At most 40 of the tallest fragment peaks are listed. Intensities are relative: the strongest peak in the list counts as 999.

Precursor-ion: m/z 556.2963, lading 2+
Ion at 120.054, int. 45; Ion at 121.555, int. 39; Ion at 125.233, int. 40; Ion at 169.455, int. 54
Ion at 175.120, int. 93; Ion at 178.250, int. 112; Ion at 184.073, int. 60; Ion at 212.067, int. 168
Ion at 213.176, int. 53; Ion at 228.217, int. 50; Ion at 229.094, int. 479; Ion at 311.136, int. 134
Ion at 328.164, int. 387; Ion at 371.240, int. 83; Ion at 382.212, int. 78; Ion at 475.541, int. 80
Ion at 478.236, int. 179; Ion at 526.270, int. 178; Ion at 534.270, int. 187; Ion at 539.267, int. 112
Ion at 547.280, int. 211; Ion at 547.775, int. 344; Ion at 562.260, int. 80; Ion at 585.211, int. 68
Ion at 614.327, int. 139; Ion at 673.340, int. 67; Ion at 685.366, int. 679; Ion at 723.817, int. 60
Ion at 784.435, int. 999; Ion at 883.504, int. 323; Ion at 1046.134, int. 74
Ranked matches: {"NNVVANEPVR": "99%"}
PTMs: none | Formula: C46H78N16O16 | Monoisotopic mass: 1110.5782 Da | Share of listed intensity explained: 62% | Backbone bonds with an ion: 6 of 9 | Protein's organism: Caenorhabditis elegans | Observed mass: 1110.578 Da
What each peak is:
| m/z | ion |
|---|---|
| 784.44 | y7 |
| 685.37 | y6 |
| 229.09 | b2 |
| 328.16 | b3 |
| 883.50 | y8 |
| 212.07 | b2-NH3 |
| 614.33 | y5 |
| 311.14 | b3-NH3 |
| 175.12 | y1 |
| 371.24 | y3 |

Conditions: The sample analysed here came from Caenorhabditis elegans. The study asks how two protective Pseudomonas isolates from the natural C. elegans microbiota change the host proteome. Wild-type worms were raised on peptone-free medium plates with lawns of P. lurida MYb11, P. fluorescens MYb115 or the control E. coli OP50, and were harvested as young adults, with four biological replicates per diet. Conditions of this sample: material: whole body; genotype: wild type; treatment: Pseudomonas lurida MYb11; time: 12 h post L4 (young adult); medium: peptone-free medium plates. Protease for the digest: trypsin. Peptides were fragmented with HCD and the spectra were recorded on Orbitrap Fusion Lumos.